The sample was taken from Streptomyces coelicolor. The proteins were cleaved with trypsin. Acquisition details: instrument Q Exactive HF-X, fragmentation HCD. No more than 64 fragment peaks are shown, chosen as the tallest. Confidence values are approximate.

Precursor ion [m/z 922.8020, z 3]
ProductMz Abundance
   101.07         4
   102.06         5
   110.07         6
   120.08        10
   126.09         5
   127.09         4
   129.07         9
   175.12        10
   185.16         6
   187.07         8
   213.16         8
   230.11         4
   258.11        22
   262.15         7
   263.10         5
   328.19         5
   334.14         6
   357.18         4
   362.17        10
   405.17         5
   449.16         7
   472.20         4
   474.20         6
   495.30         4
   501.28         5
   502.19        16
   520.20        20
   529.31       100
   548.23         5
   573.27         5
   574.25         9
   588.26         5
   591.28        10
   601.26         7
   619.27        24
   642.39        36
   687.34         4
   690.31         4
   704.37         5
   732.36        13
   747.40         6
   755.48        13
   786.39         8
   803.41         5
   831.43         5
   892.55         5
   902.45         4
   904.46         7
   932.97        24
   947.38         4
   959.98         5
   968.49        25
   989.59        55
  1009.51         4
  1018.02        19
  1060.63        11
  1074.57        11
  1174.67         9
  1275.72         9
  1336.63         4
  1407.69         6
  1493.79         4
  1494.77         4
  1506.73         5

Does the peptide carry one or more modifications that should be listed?
Yes, report acetylation on K24.

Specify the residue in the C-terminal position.
Residue: arginine (R).

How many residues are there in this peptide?
The peptide is 26 residues long.

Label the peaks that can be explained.
175.12 (y1) | 262.15 (y2) | 529.31 (y4) | 642.39 (y5) | 755.48 (y6) | 989.59 (y8) | 495.30 (y8^2+) | 1060.63 (y9) | 1174.67 (y10) | 1275.72 (y11) | 1493.79 (y13) | 747.40 (y13^2+) | 904.46 (y16^2+) | 932.97 (y17^2+) | 968.49 (y18^2+) | 1018.02 (y19^2+) | 1074.57 (y20^2+) | 129.07 (b2) | 258.11 (b3) | 405.17 (b4) | 520.20 (b5) | 619.27 (b6) | 732.36 (b7) | 831.43 (b8) | 902.45 (b9) | 803.41 (y14-NH3^2+) | 959.98 (y18-NH3^2+) | 1009.51 (y19-NH3^2+) | 502.19 (b5-H2O) | 601.26 (b6-H2O) | 101.07 (a2) | 230.11 (a3) | 591.28 (a6) | 185.16 (int(VI-CO)) | 187.07 (int(GE)) | 213.16 (int(VI)) | 263.10 (int(FD)) | 328.19 (int(DVI)) | 334.14 (int(GEF)) | 362.17 (int(FDV)) | 449.16 (int(GEFD)) | 102.06 (Imm-E) | 110.07 (Imm-H) | 120.08 (Imm-F) | 126.09 (Imm-K(ac)-NH3)

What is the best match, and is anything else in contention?
AGEFDVIVAGGQESMTNAPHLLPK[+42.0106]SR
Probability: 99%

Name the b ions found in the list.
b2, b3, b4, b5, b6, b7, b8 and b9.

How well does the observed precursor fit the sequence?
A theoretical m/z of 922.8008 puts the error at +1.3 ppm.

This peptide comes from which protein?
Probable acetyl-CoA acetyltransferase (SCO5399, Q9L2C1), residues 110 to 135.

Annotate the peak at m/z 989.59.
The peak at m/z 989.59 is assigned to y8, which represents the last 8 residues (PHLLPKSR), charge 1+.